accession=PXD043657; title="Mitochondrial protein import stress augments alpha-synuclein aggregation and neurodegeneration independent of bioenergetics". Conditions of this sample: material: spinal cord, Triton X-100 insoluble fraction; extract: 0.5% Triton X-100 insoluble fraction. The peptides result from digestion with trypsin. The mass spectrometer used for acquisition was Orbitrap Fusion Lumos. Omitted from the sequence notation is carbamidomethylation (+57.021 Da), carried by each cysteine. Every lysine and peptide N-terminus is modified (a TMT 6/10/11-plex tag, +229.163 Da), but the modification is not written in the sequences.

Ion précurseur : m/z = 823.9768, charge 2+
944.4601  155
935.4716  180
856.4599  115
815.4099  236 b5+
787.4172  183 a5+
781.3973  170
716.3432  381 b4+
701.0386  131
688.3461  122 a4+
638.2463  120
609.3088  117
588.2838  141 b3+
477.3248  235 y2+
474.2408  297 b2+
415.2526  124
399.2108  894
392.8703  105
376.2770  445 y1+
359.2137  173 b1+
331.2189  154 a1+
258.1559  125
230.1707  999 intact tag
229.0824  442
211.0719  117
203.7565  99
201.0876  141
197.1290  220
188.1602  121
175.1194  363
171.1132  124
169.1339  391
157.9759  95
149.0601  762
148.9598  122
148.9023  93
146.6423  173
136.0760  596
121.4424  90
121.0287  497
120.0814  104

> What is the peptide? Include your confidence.
EDNQVLLETK
How sure: 99%

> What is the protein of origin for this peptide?
Girdin (Ccdc88a, Q5SNZ0), residues 351 to 360.

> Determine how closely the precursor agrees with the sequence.
m/z (calc) = 823.9719; error = +5.9 ppm.

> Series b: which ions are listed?
b1, b2, b3, b4 and b5.